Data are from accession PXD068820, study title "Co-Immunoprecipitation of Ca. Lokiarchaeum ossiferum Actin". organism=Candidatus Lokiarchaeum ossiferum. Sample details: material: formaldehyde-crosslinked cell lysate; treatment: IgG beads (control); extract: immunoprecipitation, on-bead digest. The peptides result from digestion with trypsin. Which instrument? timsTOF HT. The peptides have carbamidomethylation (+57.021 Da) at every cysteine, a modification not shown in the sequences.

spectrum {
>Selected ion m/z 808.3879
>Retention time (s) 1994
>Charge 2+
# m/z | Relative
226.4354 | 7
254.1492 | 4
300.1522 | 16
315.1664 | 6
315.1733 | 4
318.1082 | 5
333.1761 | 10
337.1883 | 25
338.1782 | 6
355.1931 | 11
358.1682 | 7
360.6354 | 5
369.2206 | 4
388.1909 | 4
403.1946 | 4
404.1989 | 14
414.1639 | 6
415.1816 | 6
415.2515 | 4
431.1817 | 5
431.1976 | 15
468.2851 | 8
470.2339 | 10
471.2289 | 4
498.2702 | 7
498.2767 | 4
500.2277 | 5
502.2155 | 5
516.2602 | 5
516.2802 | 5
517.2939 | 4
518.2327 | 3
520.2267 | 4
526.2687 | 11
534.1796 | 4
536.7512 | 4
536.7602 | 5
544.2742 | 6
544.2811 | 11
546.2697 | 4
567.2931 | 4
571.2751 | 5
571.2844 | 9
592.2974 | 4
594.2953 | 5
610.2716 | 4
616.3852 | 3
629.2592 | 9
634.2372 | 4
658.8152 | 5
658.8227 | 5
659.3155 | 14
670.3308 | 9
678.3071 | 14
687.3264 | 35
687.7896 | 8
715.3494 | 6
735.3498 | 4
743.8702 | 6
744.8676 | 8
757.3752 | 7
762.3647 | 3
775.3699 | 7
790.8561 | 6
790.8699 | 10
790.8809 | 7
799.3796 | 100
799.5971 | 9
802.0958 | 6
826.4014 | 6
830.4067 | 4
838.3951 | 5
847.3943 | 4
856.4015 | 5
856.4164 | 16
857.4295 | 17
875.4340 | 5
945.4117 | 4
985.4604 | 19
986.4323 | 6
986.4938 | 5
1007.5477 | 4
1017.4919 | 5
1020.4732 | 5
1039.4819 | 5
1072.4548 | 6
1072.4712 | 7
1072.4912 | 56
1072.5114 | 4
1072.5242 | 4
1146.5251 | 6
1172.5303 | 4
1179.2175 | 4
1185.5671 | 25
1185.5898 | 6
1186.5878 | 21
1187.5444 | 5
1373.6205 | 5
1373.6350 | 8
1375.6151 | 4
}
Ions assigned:
mz,ion
300.15,b3
315.17,y3-H2O
333.18,y3
415.18,internal-EGEV
431.20,b4
470.23,y4
526.27,b5-H2O
536.75,y10^2+
544.28,b5
571.28,y5
658.82,y12^2+
678.31,y13-H2O^2+
687.33,y13^2+
735.35,y14-NH3^2+
743.87,y14^2+
799.38,y7
838.40,y8-H2O
856.42,y8
985.46,y9
1072.49,y10
1146.53,b11
1185.57,y11
1373.64,y13
Candidates:
#1 ELGMISEGEVTHEGK (99%)
Modifications: none | Explained intensity: 45% | Backbone bonds with an ion: 11 of 14 | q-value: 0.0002 | Protein: Potassium-transporting ATPase ATP-binding subunit (NEF87_001576, A0ABY6HPD0) | Residues: 603-617 | Precursor neutral mass: 1614.761 Da | Order not fixed by the main ion series: E9-V10, E13-K15